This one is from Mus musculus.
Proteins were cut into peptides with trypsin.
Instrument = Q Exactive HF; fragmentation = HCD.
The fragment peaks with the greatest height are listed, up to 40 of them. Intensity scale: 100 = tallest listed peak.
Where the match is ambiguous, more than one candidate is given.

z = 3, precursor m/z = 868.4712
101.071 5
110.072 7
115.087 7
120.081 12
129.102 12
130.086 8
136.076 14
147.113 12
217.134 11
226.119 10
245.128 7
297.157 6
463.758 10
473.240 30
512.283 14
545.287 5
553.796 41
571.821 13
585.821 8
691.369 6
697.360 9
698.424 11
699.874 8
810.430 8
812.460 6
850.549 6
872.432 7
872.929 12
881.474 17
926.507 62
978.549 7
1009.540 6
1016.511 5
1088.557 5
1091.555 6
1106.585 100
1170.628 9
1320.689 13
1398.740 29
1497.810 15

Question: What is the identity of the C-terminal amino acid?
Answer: It is lysine (K).

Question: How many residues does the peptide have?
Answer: Residue count: 24.

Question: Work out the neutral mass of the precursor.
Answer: M = (m/z − 1.00728) × 3 = 2602.392 Da.

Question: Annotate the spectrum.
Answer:
imm. Q	101.07
imm. F	120.08
y1-H2O	129.10
y1-NH3	130.09
imm. Y	136.08
y1	147.11
internal PF-CO	217.13
internal PQ	226.12
internal PF	245.13
internal PQA	297.16
b9²⁺	463.76
internal PFLD	473.24
b10²⁺	512.28
y10-NH3²⁺	545.29
y10²⁺	553.80
b11²⁺	585.82
y6	697.36
b6	698.42
b13²⁺	699.87
y7	810.43
b8	812.46
y8	881.47
b9	926.51
y9	1009.54
y10	1106.59
b11	1170.63
y12	1320.69
b13	1398.74
b14	1497.81

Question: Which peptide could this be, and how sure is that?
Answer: VTRILDGGNPFLDVPQALNATTYK
P(correct): 99%